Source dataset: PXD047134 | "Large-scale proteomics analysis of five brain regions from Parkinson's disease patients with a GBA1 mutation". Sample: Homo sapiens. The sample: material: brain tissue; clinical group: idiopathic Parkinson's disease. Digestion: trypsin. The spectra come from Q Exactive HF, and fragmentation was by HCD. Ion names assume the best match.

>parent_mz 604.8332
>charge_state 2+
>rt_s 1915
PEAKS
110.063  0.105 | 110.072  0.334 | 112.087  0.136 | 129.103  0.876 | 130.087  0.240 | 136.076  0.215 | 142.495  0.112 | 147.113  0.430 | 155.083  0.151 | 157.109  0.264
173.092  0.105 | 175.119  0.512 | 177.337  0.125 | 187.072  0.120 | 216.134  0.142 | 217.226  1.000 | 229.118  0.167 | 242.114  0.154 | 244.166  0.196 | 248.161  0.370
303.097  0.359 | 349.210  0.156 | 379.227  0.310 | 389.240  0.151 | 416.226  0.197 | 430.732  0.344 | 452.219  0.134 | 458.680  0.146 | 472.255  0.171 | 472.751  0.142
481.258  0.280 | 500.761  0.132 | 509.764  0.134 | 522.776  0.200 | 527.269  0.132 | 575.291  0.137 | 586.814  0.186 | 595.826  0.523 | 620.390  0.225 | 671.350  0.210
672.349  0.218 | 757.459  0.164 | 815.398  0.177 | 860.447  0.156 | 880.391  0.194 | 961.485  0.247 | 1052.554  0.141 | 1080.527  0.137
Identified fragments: [(110.072, "imm H"), (112.087, "imm R-17"), (129.103, "y(1)-18"), (130.087, "y(1)-17"), (147.113, "y(1)"), (248.161, "y(2)"), (349.210, "y(3)"), (379.227, "b(7)^2"), (430.732, "b(8)^2"), (452.219, "y(4)"), (472.255, "b(9)-18^2"), (472.751, "b(9)-17^2"), (481.258, "b(9)^2"), (522.776, "b(10)-18^2"), (595.826, "precursor-18^2"), (620.390, "b(6)"), (757.459, "b(7)"), (860.447, "b(8)"), (1052.554, "y(10)")]
Peptide: RPPGVLHCTTK
Probability correct: 99%
Bond coverage: 6 of 10
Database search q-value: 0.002
From protein: 2',3'-cyclic-nucleotide 3'-phosphodiesterase (CNP, P09543)
Taxon: Homo sapiens
Measured neutral mass: 1207.652 Da